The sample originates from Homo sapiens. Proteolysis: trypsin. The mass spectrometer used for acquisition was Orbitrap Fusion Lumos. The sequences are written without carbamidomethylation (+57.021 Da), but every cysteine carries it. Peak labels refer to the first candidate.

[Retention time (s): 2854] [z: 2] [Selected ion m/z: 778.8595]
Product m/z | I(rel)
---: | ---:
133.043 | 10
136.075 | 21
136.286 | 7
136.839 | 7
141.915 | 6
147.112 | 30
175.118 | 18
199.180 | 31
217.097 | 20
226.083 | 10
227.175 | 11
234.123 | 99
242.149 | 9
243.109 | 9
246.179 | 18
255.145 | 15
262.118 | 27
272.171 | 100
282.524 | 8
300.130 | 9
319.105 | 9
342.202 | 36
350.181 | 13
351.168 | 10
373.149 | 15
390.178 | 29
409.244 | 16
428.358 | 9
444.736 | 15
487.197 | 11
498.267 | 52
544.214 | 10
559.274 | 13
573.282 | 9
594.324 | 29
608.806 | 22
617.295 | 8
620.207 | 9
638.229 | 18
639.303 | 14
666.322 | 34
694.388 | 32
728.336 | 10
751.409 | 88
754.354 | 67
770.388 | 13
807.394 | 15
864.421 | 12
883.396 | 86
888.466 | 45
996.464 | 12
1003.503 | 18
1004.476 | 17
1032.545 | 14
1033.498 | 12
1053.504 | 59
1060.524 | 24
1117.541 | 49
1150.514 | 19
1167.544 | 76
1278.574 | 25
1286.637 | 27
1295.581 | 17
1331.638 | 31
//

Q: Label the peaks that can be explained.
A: 147.112 y1, 246.179 y2, 409.244 y3, 594.324 y6, 754.354 y7, 883.396 y8, 1053.504 y10, 1167.544 y11, 262.118 b2, 390.178 b3, 1150.514 y11-NH3, 1278.574 y12-NH3, 639.303 y12-H2O^2, 373.149 b3-NH3, 487.197 b4-NH3, 544.214 b5-NH3, 234.123 a2, 243.109 int. QN, 300.130 int. QNG, 133.043 imm(C(cam)), 136.075 imm(Y)

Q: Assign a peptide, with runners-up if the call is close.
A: NFQNGIECGGAYVK - 0.99